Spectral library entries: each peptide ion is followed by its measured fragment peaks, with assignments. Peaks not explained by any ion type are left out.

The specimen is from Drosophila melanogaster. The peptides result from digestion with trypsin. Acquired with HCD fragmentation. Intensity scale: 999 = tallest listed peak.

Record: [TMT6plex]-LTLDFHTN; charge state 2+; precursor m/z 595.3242
110.072 999 imm. H
120.081 172 imm. F
133.061 43 y1
221.104 20 int. HT-18
230.170 347 cleaved tag
234.109 22 y2
239.114 69 int. HT
257.140 35 int. FH-28
285.134 162 int. FH
315.259 83 a1
343.254 145 b1
353.156 46 y3-18
371.168 21 y3
444.302 143 b2
557.386 72 b3
672.413 792 b4
791.486 75 a5
819.482 62 b5
Probability correct: 0.99

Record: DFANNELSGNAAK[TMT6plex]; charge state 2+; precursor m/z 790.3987
120.081 255 imm. F
145.061 69 int. SG
172.072 62 int. GN
186.088 147 int. AN
201.124 55 int. LS
216.098 58 int. NE-28
219.113 84 int. FA
226.082 106 int. NE-18
229.093 240 int. NN
230.170 456 cleaved tag
235.108 825 a2
243.109 124 int. GNA
244.093 157 int. NE
259.104 85 int. SGN
263.103 482 b2
300.131 69 int. ANN
316.130 57 b3-18
330.141 88 int. SGNA
333.156 52 int. FAN
334.140 103 b3
357.178 58 int. NEL
358.137 181 int. NNE
376.276 643 y1
429.173 95 int. ANNE
447.314 585 y2
448.183 44 b4
518.351 362 y3
545.200 71 b5-17
632.395 231 y4
672.390 84 y5-17
674.243 104 b6-17
689.416 618 y5
691.270 58 b6
758.436 53 y6-18
759.420 84 y6-17
776.448 999 y6
871.522 53 y7-18
889.532 453 y7
1000.562 51 y8-18
1018.575 124 y8
1132.619 68 y9
Probability correct: 0.99

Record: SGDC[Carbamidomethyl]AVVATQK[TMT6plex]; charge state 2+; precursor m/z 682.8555
133.043 424 imm. C(cam)
145.061 212 b2
230.170 999 cleaved tag
242.077 199 b3-18
260.088 370 b3
331.144 173 int. C[Carbamidomethyl]AV
333.087 100 int. GDC[Carbamidomethyl]
376.276 665 y1
420.119 105 b4
473.145 155 b5-18
487.308 116 y2-17
491.155 110 b5
504.335 289 y2
605.382 360 y3
676.419 474 y4
775.488 399 y5
874.558 226 y6
Probability correct: 0.99

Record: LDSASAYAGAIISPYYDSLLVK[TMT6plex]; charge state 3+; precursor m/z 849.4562
136.076 730 imm. Y
141.066 25 int. SA-18
157.098 101 int. SP-28
157.134 26 int. AI-28
159.077 65 int. SA
175.072 26 int. DS-28
185.056 37 int. DS-18
185.092 131 int. SP
185.129 34 int. AI
200.104 47 int. AGA
201.124 140 a2
203.067 79 int. DS
207.113 49 int. AY-28
228.099 67 int. SAS-18
229.119 95 b2
230.170 287 cleaved tag
233.129 328 int. PY-28
235.109 85 int. AY
242.150 72 int. GAI
246.109 35 int. SAS
261.124 261 int. PY
279.098 72 int. YD
292.129 27 int. YAG
298.140 92 b3-18
299.138 95 int. YY-28
304.130 33 int. SAY-18
313.188 54 int. AGAI
316.151 72 b3
322.141 46 int. SAY
327.133 41 int. YY
330.146 37 int. SPY-18
348.120 63 int. YDS-18
348.156 130 int. SPY
361.136 26 int. DSAS
363.167 32 int. AYAG
366.131 35 int. YDS
369.178 42 b4-18
376.277 961 y1
387.188 29 b4
393.179 32 int. ASAY
424.187 62 int. PYY
442.162 30 int. YYD
456.210 26 b5-18
475.345 999 y2
511.220 39 int. SPYY
527.249 41 b6-18
539.215 232 int. PYYD
545.259 26 b6
588.430 717 y3
626.247 114 int. PYYDS
690.312 37 b7-18
701.514 134 y4
708.325 27 b7
779.359 34 b8
788.547 198 y5
836.381 40 b9
889.407 45 b10-18
903.573 162 y6
907.411 64 b10
1020.508 32 b11
1066.637 90 y7
1326.753 39 y9
Probability correct: 0.99

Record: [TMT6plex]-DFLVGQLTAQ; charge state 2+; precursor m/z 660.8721
101.072 84 imm. Q
120.081 108 imm. F
147.076 563 y1
158.093 59 int. GQ-28
186.088 164 int. GQ
201.087 72 y2-17
214.155 119 int. QL-28
218.114 171 y2
230.170 431 cleaved tag
242.150 51 int. QL
345.197 451 b1
464.270 338 a2
492.266 746 b2
577.355 330 a3
605.350 999 b3
704.419 374 b4
761.440 251 b5
861.504 178 a6
889.502 106 b6
Probability correct: 0.99